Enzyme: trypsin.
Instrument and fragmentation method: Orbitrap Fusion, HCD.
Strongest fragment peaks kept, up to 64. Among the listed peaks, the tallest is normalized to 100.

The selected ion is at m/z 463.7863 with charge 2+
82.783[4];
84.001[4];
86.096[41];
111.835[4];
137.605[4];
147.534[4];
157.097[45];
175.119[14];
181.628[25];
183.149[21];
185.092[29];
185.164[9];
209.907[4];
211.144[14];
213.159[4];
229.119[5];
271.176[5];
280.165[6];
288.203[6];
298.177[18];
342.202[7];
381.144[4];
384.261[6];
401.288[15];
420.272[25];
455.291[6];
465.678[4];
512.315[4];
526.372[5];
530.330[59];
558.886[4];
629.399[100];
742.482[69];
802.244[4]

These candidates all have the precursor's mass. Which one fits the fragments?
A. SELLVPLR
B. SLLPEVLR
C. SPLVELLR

Candidate C. Matched ions (b and y): 3 for A, 3 for B and 9 for C.

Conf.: 99%
Peak assignments: 86.10 = imm. L/I | 157.10 = a_2 | 175.12 = y_1 | 183.15 = int PL-CO | 185.09 = b_2 | 185.16 = int LV-CO | 211.14 = int PL | 213.16 = int LV | 229.12 = int VE | 271.18 = y_2-NH3 | 280.17 = b_3-H2O | 288.20 = y_2 | 298.18 = b_3 | 342.20 = int LVE | 384.26 = y_3-NH3 | 401.29 = y_3 | 420.27 = y_7^2 | 512.32 = y_4-H2O | 530.33 = y_4 | 629.40 = y_5 | 742.48 = y_6